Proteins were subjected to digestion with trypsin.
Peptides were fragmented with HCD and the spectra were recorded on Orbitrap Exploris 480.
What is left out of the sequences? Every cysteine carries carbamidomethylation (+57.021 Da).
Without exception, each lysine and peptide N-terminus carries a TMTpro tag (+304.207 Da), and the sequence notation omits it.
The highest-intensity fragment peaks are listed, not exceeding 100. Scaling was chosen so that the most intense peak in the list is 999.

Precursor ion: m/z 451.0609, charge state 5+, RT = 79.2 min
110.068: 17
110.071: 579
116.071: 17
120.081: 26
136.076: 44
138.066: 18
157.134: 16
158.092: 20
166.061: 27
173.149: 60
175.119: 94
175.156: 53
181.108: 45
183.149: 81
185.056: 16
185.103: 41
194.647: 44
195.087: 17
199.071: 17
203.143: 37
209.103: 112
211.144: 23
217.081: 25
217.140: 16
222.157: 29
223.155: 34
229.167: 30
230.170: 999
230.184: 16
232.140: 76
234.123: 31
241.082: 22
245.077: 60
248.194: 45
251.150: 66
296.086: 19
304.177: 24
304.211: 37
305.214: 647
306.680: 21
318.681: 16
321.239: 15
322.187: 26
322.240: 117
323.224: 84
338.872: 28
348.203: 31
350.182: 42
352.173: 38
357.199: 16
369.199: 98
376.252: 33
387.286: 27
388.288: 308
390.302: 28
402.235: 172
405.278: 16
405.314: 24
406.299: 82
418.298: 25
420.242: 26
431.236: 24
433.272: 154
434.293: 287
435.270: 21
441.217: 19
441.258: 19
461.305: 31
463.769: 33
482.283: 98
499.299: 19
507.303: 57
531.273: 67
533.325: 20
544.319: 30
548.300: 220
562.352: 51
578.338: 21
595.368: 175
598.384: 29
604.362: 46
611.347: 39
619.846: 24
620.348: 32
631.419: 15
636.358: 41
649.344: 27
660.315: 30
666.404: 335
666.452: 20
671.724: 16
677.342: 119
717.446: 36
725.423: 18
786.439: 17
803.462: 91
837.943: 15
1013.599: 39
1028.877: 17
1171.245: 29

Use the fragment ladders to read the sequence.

Precursor m/z 451.0609 at 5+ works out to 2250.268 Da neutral mass.

y series from the C-terminal end, starting value H2O + H+ (19.018):
y1 175.119: +156.101 = R
y2 232.140: +57.021 = G
y3 369.199: +137.059 = H
y4 482.283: +113.084 = L/I
y5 595.368: +113.085 = L/I
y6 666.404: +71.036 = A
y7 803.462: +137.058 = H
y9 1013.599: +210.137 = tentatively L/I + P, order unknown
Interval from the last y ion to the full peptide (MH+): 1237.68 = a stretch that the mass alone does not identify

Take a proton (1.007) as the start and read the b series from the N-terminus:
b1 433.272: +432.265 = Q with the terminal +304.21
b2 548.300: +115.028 = D
b3 677.342: +129.042 = E

The complement of y 1013.599 lies 561.34 from b 677.342: tentatively E + K(+304.21), order unknown

These steps get as far as QDE<gap 561.34><gap 210.137>HALLHGR, leaving the gaps open. Mass does not tell L from I, so L stands for either.

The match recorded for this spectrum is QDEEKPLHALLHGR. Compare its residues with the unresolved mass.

561.34: EK[TMTpro], 561.345 by calculation
210.137: PL, 210.137 by calculation
Its calculated mass is 2250.273 Da, and the precursor gives 2250.268.

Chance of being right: 0.99
Peak labels: 110.071 [H immonium] | 158.092 [y1-NH3] | 175.119 [y1] | 185.103 [y3++] | 232.140 [y2] | 305.214 [whole tag] | 322.187 [LHA internal] | 348.203 [PLH internal] | 352.173 [y3-NH3] | 369.199 [y3] | 402.235 [y7++] | 405.278 [a1] | 433.272 [b1] | 435.270 [LHAL internal] | 482.283 [y4] | 507.303 [y9++] | 531.273 [b2-NH3] | 548.300 [b2] | 578.338 [y5-NH3] | 595.368 [y5] | 619.846 [b5++] | 620.348 [b5++ isotope] | 649.344 [a3] | 660.315 [b3-NH3] | 666.404 [y6] | 677.342 [b3] | 786.439 [y7-NH3] | 803.462 [y7] | 1013.599 [y9]
Probably mixed in: DIALHLNPR (3+), giving 499.299 [y4] | 533.325 [b2] | 604.362 [b3] | 636.358 [y5] | 717.446 [b4]